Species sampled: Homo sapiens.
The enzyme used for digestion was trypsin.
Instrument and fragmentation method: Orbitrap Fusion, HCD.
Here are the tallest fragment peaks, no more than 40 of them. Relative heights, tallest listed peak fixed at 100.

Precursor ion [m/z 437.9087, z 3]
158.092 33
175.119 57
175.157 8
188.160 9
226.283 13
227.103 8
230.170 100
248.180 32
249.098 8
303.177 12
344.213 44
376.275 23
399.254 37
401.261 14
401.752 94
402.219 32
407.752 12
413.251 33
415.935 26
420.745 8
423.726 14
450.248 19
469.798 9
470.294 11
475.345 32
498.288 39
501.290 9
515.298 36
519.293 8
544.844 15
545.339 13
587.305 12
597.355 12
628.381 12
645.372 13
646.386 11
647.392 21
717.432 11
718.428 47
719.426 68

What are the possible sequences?
- (tmt)-NPGVQHFQR (99%)

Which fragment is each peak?
y(1)	175.119
y(2)	303.177
y(3)	450.248
y(4)	587.305
b(1)	344.213
b(3)	498.288
b(4)	597.355
y(1)-17	158.092
a(3)	470.294
cleaved tag	230.170

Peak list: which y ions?
y1, y2, y3 and y4.